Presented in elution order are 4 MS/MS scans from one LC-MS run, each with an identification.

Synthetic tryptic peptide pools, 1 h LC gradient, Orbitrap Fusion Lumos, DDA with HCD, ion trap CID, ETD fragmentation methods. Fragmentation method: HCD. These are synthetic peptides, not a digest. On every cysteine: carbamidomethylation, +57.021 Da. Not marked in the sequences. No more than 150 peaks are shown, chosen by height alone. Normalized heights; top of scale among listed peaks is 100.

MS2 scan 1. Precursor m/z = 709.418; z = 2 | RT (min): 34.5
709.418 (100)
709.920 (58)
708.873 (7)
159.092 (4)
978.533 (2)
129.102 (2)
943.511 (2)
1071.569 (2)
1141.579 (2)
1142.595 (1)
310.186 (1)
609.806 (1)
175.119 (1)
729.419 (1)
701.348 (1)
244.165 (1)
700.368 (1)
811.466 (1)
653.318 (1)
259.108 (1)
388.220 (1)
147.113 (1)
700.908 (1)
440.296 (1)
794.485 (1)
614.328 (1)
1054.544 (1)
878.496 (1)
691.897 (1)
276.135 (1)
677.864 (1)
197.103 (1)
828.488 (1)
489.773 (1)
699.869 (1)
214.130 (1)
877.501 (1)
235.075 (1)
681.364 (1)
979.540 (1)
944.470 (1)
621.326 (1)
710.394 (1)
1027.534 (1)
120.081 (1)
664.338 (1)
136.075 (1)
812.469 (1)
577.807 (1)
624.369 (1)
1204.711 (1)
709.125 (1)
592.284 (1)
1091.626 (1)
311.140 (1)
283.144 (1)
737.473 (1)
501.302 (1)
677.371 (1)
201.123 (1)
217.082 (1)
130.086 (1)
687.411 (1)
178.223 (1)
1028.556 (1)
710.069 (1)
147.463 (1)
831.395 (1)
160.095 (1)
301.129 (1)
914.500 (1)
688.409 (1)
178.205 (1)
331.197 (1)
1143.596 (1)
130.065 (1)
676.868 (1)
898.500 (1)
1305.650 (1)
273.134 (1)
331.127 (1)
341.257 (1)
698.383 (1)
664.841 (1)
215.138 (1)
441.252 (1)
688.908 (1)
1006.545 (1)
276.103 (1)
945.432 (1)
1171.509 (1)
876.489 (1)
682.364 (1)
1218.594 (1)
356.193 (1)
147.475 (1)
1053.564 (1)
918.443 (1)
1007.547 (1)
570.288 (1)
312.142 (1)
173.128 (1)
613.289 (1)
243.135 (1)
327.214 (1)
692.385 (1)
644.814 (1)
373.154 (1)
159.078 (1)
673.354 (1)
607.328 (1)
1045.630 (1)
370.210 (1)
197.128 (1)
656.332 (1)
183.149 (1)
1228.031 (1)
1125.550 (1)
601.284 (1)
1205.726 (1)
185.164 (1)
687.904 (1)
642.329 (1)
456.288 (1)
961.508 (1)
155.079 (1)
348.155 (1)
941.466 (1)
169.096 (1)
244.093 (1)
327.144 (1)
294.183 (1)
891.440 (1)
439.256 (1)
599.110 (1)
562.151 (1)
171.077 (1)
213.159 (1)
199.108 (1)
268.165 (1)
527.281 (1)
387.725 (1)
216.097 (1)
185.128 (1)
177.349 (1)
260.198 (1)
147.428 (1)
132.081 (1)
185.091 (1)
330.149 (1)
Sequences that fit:
  GRLLPSLGPPGPTR, 0.99
Matched peaks: 709.418 (precursor++) | 709.920 (precursor++ iso1) | 978.533 (y10) | 310.186 (b3-NH3) | 175.119 (y1) | 700.908 (precursor-NH3++) | 440.296 (b4) | 794.485 (b8) | 197.103 (b2-NH3) | 489.773 (y10++) | 214.130 (b2) | 681.364 (y7) | 979.540 (y10 iso1) | 664.338 (y7-NH3) | 624.369 (b6) | 1204.711 (y12) | 1091.626 (y11) | 737.473 (b7) | 215.138 (b2 iso1) | 441.252 (y9++) | 682.364 (y7 iso1) | 356.193 (y3-NH3) | 327.214 (b3) | 607.328 (y6-NH3) | 1045.630 (b11) | 1205.726 (y12 iso1) | 961.508 (y10-NH3) | 268.165 (int(LGP)) | 527.281 (y5)

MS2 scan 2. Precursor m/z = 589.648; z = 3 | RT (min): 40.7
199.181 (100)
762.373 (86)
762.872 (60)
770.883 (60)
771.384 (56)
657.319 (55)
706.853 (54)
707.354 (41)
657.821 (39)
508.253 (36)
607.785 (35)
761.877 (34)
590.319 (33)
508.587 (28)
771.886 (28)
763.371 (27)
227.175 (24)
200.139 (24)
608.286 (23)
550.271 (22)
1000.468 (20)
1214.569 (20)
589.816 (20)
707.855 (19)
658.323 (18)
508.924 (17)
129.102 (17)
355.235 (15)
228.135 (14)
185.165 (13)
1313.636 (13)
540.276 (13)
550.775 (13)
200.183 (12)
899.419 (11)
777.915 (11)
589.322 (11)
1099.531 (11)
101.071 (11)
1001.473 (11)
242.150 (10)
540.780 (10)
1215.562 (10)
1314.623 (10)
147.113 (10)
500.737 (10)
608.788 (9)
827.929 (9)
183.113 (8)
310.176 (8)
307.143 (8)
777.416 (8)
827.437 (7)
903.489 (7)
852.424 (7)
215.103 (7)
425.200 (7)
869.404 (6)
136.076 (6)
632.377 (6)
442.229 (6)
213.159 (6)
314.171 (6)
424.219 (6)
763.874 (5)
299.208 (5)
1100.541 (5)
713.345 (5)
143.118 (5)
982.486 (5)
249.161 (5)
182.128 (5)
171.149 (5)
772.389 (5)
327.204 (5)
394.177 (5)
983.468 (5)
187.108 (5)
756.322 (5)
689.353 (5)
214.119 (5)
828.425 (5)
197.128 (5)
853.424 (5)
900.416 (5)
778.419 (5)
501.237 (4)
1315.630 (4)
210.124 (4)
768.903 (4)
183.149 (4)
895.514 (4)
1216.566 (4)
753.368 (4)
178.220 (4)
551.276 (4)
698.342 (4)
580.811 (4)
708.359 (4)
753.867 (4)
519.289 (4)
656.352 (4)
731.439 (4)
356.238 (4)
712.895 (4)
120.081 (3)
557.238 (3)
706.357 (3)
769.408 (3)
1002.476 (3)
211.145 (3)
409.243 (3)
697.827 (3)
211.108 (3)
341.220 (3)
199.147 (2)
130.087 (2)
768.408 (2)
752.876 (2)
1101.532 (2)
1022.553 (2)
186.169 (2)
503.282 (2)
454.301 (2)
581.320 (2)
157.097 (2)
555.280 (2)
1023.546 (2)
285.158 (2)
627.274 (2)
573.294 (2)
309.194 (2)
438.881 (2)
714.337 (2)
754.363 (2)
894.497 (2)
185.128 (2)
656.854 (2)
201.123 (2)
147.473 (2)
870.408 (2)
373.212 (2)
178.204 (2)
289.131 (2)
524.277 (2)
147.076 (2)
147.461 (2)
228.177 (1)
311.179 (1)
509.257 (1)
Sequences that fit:
  LIQVVDVTWRYSCK, 0.99
Matched peaks: 199.181 (a2) | 762.373 (y12-NH3++) | 762.872 (y12-NH3++ iso1) | 770.883 (y12++) | 771.384 (y12++ iso1) | 657.319 (y10++) | 706.853 (y11++) | 707.354 (y11++ iso1) | 657.821 (y10++ iso1) | 607.785 (y9++) | 761.877 (y12-H2O++) | 771.886 (y12++ iso2) | 763.371 (y12-NH3++ iso2) | 227.175 (b2) | 200.139 (int(QV-CO)) | 608.286 (y9++ iso1) | 550.271 (y8++) | 1000.468 (y7) | 1214.569 (y9) | 707.855 (y11++ iso2) | 658.323 (y10++ iso2) | 129.102 (y1-H2O) | 355.235 (b3) | 228.135 (int(QV)) | 1313.636 (y10) | 550.775 (y8++ iso1) | 200.183 (a2 iso1) | 899.419 (y6) | 1099.531 (y8) | 101.071 (Imm-Q) | 1001.473 (y7 iso1) | 242.150 (int(IQ)) | 1215.562 (y9 iso1) | 1314.623 (y10 iso1) | 147.113 (y1) | 500.737 (y7++) | 608.788 (y9++ iso2) | 183.113 (int(VT-H2O)) | 307.143 (y2) | 215.103 (int(VD)) | 136.076 (Imm-Y) | 442.229 (int(QVVD)) | 314.171 (int(VVD)) | 763.874 (y12-NH3++ iso3) | 1100.541 (y8 iso1) | 713.345 (y5) | 171.149 (int(VV-CO)) | 772.389 (y12++ iso3) | 327.204 (int(QVV)) | 394.177 (y3) | 187.108 (int(VD-CO)) | 900.416 (y6 iso1) | 501.237 (y7++ iso1) | 1315.630 (y10 iso2) | 1216.566 (y9 iso2) | 551.276 (y8++ iso2) | 698.342 (y11-NH3++) | 708.359 (y11++ iso3) | 356.238 (b3 iso1) | 557.238 (y4) | 1002.476 (y7 iso2) | 341.220 (int(IQV)) | 199.147 (int(VV)) | 130.087 (y1-NH3) | 1101.532 (y8 iso2) | 454.301 (b4) | 714.337 (y5 iso1) | 201.123 (int(VT)) | 289.131 (y2-H2O) | 228.177 (b2 iso1)

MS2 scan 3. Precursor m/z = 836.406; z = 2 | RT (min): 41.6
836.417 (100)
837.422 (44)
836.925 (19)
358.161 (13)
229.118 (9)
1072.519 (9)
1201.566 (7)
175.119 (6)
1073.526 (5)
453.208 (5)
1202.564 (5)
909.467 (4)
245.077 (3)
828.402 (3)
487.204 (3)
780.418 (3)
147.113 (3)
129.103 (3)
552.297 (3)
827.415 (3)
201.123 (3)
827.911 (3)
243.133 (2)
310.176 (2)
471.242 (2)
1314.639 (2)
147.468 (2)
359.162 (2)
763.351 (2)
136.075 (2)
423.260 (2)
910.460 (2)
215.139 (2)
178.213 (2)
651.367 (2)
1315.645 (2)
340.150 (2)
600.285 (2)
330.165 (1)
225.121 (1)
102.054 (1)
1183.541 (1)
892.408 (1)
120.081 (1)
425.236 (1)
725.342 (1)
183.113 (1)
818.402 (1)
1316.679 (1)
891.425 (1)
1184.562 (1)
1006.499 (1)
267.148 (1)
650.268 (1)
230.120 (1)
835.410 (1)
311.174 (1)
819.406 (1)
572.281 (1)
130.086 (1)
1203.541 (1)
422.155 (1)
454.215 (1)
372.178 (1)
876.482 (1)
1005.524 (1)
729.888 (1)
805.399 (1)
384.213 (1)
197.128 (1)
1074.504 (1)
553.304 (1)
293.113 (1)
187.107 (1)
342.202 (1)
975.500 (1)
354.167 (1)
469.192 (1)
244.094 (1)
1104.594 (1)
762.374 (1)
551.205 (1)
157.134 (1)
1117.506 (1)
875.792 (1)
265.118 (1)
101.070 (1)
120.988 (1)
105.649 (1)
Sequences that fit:
  LDELEYEEVELYK, 0.99
Matched peaks: 358.161 (b3) | 229.118 (b2) | 1072.519 (y8) | 1201.566 (y9) | 1073.526 (y8 iso1) | 1202.564 (y9 iso1) | 909.467 (y7) | 245.077 (int(DE)) | 828.402 (precursor-H2O++ iso2) | 487.204 (int(DELE)) | 780.418 (y6) | 147.113 (y1) | 129.103 (y1-H2O) | 552.297 (y4) | 827.415 (precursor-H2O++) | 201.123 (a2) | 827.911 (precursor-H2O++ iso1) | 243.133 (int(EL)) | 310.176 (y2) | 471.242 (b4) | 1314.639 (y10) | 359.162 (b3 iso1) | 763.351 (b6) | 136.075 (Imm-Y) | 423.260 (y3) | 910.460 (y7 iso1) | 215.139 (int(EL-CO)) | 651.367 (y5) | 1315.645 (y10 iso1) | 340.150 (b3-H2O) | 600.285 (b5) | 330.165 (a3) | 225.121 (int(EL-H2O)) | 102.054 (Imm-E) | 1183.541 (y9-H2O) | 892.408 (b7) | 891.425 (y7-H2O) | 1184.562 (y9-NH3) | 230.120 (b2 iso1) | 311.174 (y2 iso1) | 130.086 (y1-NH3) | 422.155 (int(EYE)) | 372.178 (int(ELE)) | 553.304 (y4 iso1) | 293.113 (int(EY)) | 342.202 (int(VEL)) | 354.167 (int(ELE-H2O)) | 551.205 (int(EYEE)) | 265.118 (int(EY-CO))

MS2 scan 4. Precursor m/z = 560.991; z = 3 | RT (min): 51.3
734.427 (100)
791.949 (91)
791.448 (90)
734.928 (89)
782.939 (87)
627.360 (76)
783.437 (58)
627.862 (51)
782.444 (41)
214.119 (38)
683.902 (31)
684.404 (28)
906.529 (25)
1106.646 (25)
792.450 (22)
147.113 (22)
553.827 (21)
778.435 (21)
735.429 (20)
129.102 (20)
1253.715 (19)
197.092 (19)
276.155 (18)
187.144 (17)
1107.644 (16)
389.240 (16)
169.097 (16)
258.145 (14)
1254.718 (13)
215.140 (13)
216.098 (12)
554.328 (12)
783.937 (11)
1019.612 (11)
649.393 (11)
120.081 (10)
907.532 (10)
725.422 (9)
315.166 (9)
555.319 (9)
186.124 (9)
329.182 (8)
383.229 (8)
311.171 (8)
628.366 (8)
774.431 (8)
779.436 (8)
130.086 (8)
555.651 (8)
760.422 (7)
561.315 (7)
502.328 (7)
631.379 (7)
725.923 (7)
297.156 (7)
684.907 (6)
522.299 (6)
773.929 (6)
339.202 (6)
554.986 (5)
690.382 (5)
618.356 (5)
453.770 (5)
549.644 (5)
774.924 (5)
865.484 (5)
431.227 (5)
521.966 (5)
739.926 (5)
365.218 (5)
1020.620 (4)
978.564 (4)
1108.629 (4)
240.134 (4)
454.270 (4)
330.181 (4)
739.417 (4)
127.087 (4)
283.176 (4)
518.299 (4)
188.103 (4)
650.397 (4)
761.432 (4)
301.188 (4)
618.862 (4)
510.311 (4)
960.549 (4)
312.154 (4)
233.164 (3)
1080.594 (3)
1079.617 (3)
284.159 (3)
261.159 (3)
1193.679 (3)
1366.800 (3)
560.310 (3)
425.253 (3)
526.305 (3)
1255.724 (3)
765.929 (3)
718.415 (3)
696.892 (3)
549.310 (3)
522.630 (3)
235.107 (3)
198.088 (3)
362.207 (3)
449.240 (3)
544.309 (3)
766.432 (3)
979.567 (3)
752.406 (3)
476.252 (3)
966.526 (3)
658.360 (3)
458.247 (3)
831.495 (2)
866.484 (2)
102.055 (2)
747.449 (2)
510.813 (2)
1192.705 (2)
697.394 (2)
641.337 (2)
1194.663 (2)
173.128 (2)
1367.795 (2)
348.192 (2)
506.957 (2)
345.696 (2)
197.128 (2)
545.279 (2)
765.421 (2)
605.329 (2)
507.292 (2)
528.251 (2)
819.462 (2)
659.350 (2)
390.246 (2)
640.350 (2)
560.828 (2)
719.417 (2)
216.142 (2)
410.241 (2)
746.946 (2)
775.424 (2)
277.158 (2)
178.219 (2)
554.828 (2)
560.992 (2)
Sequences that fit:
  VNTLFSIKEFILEK, 0.99
Matched peaks: 734.427 (y12++) | 791.949 (y13++ iso1) | 791.448 (y13++) | 734.928 (y12++ iso1) | 782.939 (y13-NH3++) | 627.360 (y10++) | 783.437 (y13-NH3++ iso1) | 627.862 (y10++ iso1) | 782.444 (y13-H2O++) | 214.119 (b2) | 683.902 (y11++) | 684.404 (y11++ iso1) | 906.529 (y7) | 1106.646 (y9) | 792.450 (y13++ iso2) | 147.113 (y1) | 553.827 (y9++) | 778.435 (y6) | 735.429 (y12++ iso2) | 129.102 (y1-H2O) | 1253.715 (y10) | 197.092 (b2-NH3) | 276.155 (y2) | 187.144 (int(TL-CO)) | 1107.644 (y9 iso1) | 389.240 (y3) | 258.145 (y2-H2O) | 1254.718 (y10 iso1) | 215.140 (int(TL)) | 216.098 (int(NT)) | 554.328 (y9++ iso1) | 783.937 (y13-NH3++ iso2) | 1019.612 (y8) | 649.393 (y5) | 120.081 (Imm-F) | 907.532 (y7 iso1) | 725.422 (y12-H2O++) | 315.166 (b3) | 555.319 (precursor-NH3+++) | 186.124 (a2) | 329.182 (int(NTL)) | 311.171 (int(NTL-H2O)) | 628.366 (y10++ iso2) | 779.436 (y6 iso1) | 130.086 (y1-NH3) | 555.651 (precursor-NH3+++ iso1) | 760.422 (y6-H2O) | 502.328 (y4) | 631.379 (y5-H2O) | 725.923 (y12-H2O++ iso1) | 297.156 (b3-H2O) | 684.907 (y11++ iso2) | 554.986 (precursor-H2O+++) | 618.356 (y10-H2O++) | 453.770 (y7++) | 1020.620 (y8 iso1) | 454.270 (y7++ iso1) | 330.181 (int(LFS-H2O)) | 518.299 (int(IKEF)) | 188.103 (int(NT-CO)) | 650.397 (y5 iso1) | 761.432 (y6-H2O iso1) | 618.862 (y10-H2O++ iso1) | 510.311 (y8++) | 233.164 (int(LF-CO)) | 261.159 (int(LF)) | 1366.800 (y11) | 1255.724 (y10 iso2) | 235.107 (int(FS)) | 198.088 (int(NT-H2O)) | 362.207 (int(TLF)) | 449.240 (int(TLFS)) | 476.252 (int(NTLF)) | 102.055 (Imm-E) | 510.813 (y8++ iso1) | 1367.795 (y11 iso1) | 348.192 (int(LFS)) | 197.128 (int(TL-H2O)) | 390.246 (y3 iso1) | 216.142 (int(TL) iso1) | 410.241 (b4-H2O) | 277.158 (y2 iso1) | 554.828 (y9++ iso2) | 560.992 (precursor+++)